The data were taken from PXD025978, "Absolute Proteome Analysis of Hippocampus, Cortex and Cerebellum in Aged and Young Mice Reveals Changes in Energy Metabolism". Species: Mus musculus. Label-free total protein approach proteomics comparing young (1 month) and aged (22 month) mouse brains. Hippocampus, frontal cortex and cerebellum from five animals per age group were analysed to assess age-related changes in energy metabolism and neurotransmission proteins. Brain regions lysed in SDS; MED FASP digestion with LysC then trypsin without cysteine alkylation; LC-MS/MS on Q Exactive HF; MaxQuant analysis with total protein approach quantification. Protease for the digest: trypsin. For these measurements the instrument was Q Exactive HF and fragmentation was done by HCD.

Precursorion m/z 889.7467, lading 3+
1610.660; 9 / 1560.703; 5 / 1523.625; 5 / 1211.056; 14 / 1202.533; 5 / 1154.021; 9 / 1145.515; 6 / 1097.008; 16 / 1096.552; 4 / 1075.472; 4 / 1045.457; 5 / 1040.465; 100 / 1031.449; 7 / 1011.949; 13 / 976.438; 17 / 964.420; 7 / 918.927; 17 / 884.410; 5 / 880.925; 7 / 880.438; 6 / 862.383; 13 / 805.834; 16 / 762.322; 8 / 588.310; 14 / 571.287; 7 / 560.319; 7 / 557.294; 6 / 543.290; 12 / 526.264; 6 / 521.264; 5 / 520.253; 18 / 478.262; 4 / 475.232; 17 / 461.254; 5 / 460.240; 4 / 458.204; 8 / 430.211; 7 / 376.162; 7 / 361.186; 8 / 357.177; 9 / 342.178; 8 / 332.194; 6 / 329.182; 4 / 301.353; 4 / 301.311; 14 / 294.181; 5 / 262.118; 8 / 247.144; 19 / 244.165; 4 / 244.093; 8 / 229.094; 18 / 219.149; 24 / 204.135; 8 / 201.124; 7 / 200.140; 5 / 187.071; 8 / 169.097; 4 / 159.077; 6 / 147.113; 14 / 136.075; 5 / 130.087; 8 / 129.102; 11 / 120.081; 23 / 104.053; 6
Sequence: VFNNIGADLLSGSESENREDGMQGK - secure, 99%
Modifications: none
Monoisotopic mass: 2666.2242 Da
Precursor error: -2.2 ppm
Share of listed intensity explained: 79%
Backbone bonds with an ion: 14 of 24
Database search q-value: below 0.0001
Order not fixed by the main ion series: V1-F2, G12-D20, G21-M22
Assigned peaks:
ion	m/z
immonium M	104.053
immonium F	120.081
y1-H2O	129.102
y1-NH3	130.087
y1	147.113
AD-CO internal	159.077
AD internal	187.071
LS internal	201.124
y2	204.135
a2	219.149
NN internal	229.094
EN internal	244.093
b2	247.144
FN internal	262.118
y3	332.194
NNI internal	342.178
IGAD internal	357.177
b3	361.186
FNN internal	376.162
b4-NH3	458.204
b4	475.232
y5	520.253
a5	560.319
b5-NH3	571.287
b5	588.310
y14²⁺	762.322
y15²⁺	805.834
y16²⁺	862.383
y17²⁺	918.927
y18²⁺	976.438
y19²⁺	1011.949
y20-H2O²⁺	1031.449
y20²⁺	1040.465
y21²⁺	1097.008
y10-H2O	1145.515
y22²⁺	1154.021
y23-NH3²⁺	1202.533
y23²⁺	1211.056
y14	1523.625
y15	1610.660